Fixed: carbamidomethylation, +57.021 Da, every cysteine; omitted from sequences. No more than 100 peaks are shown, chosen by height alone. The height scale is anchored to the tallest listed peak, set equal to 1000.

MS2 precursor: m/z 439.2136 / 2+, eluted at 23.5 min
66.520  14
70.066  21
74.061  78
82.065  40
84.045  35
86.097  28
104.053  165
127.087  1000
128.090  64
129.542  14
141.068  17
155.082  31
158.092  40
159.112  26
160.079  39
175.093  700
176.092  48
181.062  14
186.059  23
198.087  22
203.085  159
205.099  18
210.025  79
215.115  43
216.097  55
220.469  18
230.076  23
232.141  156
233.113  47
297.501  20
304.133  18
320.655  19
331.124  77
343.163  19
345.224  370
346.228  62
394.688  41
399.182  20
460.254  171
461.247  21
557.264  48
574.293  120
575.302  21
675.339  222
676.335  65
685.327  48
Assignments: 175.093 a2; 345.224 y3; 675.339 y6; 460.254 y4; 104.053 Imm-M; 203.085 b2; 232.141 y2; 574.293 y5; 74.061 Imm-T; 331.124 internal TND; 346.228 y3 iso1; 216.097 internal TN; 557.264 y5-NH3; 215.115 y2-NH3; 394.688 y7-H2O 2+; 158.092 y1-NH3; 86.097 Imm-L/I; 230.076 internal ND; 198.087 internal TN-H2O; 343.163 internal NDL; 304.133 b3
Peptide call: AMTNDLGR
ID confidence: confident
Elemental formula: C34H60N12O13S | Mass error: +0.3 ppm | Matched intensity: 60% | Cleavages seen: 5 of 7 | Species: Streptococcus pneumoniae | Precursor neutral mass: 876.413 Da

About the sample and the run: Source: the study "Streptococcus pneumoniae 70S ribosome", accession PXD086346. The biological source of the sample is Streptococcus pneumoniae TIGR4. Digestion of the proteins employed trypsin. MS/MS acquired on Q Exactive HF.